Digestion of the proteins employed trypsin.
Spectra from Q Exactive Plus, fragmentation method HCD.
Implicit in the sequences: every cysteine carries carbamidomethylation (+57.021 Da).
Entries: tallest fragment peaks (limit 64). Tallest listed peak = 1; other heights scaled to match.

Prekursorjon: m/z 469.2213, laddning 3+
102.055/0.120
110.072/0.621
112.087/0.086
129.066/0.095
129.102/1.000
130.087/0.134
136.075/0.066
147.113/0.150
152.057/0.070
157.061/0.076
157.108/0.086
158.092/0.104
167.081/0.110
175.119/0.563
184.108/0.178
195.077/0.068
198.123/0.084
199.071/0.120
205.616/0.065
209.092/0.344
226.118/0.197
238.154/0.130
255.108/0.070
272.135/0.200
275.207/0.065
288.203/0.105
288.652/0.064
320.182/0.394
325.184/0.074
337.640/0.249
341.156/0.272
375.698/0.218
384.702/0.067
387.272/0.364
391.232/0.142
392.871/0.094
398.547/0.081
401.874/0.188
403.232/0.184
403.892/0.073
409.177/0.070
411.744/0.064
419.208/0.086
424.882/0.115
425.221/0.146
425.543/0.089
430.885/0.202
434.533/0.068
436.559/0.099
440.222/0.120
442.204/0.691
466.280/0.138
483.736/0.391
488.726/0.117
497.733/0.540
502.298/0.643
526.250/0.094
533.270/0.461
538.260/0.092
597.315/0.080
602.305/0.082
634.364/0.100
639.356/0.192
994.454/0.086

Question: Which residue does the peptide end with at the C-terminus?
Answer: Residue: arginine (R).

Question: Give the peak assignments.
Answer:
* 175.119 = y1
* 288.203 = y2
* 387.272 = y3
* 502.298 = y4
* 639.356 = y5
* 320.182 = y5²⁺
* 384.702 = y6²⁺
* 255.108 = b4²⁺
* 157.108 = y1-H2O
* 158.092 = y1-NH3
* 375.698 = y6-H2O²⁺
* 440.222 = y7-H2O²⁺
* 483.736 = y8-H3PO4²⁺
* 533.270 = y9-H3PO4²⁺
* 597.315 = y10-H3PO4²⁺
* 226.118 = b2-NH3
* 325.184 = b3-NH3
* 436.559 = prec-H3PO4³⁺
* 102.055 = imm E
* 110.072 = imm H
* 112.087 = imm R-NH3

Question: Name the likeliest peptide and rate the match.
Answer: NKVS[Phospho]EEHDVLR - 0.99